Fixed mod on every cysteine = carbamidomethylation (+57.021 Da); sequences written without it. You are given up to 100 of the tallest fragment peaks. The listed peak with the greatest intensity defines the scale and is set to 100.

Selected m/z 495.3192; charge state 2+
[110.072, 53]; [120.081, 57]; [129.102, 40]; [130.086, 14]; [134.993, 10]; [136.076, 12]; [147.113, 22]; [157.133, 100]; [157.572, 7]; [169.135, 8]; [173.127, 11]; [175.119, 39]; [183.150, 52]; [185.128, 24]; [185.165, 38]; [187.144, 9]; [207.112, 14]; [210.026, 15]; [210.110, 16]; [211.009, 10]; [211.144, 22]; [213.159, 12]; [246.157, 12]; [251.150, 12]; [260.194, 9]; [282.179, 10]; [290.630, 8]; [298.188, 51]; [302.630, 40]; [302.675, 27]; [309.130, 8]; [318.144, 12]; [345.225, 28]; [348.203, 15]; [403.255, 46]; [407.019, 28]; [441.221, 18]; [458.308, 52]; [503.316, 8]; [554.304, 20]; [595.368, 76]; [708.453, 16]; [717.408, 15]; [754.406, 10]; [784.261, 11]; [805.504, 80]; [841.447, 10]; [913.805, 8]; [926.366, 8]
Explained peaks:
- imm. H, 110.072
- a2+, 157.133
- y1+, 175.119
- int(LP-CO), 183.150
- b2+, 185.128
- int(LV-CO), 185.165
- int(LP), 211.144
- int(LV), 213.159
- y2+, 246.157
- int(LH), 251.150
- b3+, 282.179
- y5++, 298.188
- y3+, 345.225
- int(PLH), 348.203
- y7++, 403.255
- y4+, 458.308
- y5+, 595.368
- y6+, 708.453
- y7+, 805.504
Best candidate: ALPLHLVAR (very high, 99%)
Modifications: none | Precursor error: +5.7 ppm | Share of listed intensity explained: 60% | Bond coverage: 7 of 8 | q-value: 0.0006 | From protein: PORR domain-containing protein (LOC100845361, I1GQ08) | Residues: 135-143

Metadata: The specimen is from Brachypodium distachyon. Conditions of this sample: material: leaf; health: healthy; extract: co-immunoprecipitation eluate, in-gel trypsin digest. Protein cleavage by trypsin. Instrument = Q Exactive HF; fragmentation = HCD.